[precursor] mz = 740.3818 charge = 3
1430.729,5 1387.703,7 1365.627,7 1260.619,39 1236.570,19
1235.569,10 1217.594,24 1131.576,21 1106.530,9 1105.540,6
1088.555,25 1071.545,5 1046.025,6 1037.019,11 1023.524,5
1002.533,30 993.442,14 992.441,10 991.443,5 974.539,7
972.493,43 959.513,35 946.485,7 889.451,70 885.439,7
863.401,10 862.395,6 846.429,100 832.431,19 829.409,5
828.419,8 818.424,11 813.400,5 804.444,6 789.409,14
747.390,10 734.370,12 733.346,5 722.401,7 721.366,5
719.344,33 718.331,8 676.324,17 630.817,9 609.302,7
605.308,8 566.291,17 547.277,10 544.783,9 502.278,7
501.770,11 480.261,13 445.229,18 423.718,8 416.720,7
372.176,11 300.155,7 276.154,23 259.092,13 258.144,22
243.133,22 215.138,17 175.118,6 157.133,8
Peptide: RPYTSNLGLEEIGIERDEK
Confidence: 99%
Modifications: none
Chemical formula: C95H155N27O34
Theoretical neutral mass: 2218.1230 Da
Mass error: +0.3 ppm
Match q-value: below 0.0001
Protein: Dihydrolipoyl dehydrogenase (A0A7M7G3F1)
Residues: 315-333
Species: Nasonia vitripennis
Residues the ladder does not order: R1-S5, R16-D17
Identified fragments: 215.138 (internal-LE-CO), 243.133 (internal-LE), 258.144 (y2-H2O+), 259.092 (internal-EE), 276.154 (y2+), 300.155 (internal-GLE), 372.176 (internal-LEE), 416.720 (b7++), 423.718 (y7++), 445.229 (b8++), 480.261 (y8++), 501.770 (b9++), 544.783 (y9++), 547.277 (y4+), 566.291 (b10++), 605.308 (b5+), 609.302 (y10++), 630.817 (b11++), 676.324 (y5+), 719.344 (b6+), 734.370 (precursor-H2O+++), 789.409 (y6+), 828.419 (y7-H2O+), 829.409 (y7-NH3+), 832.431 (b7+), 846.429 (y7+), 889.451 (b8+), 959.513 (y8+), 972.493 (b17++), 974.539 (a9+), 1002.533 (b9+), 1037.019 (b18++), 1088.555 (y9+), 1131.576 (b10+), 1217.594 (y10+), 1260.619 (b11+), 1387.703 (y12+), 1430.729 (b13+)

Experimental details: Organism of origin: Nasonia vitripennis. The peptides result from digestion with trypsin. Which instrument? Q Exactive HF.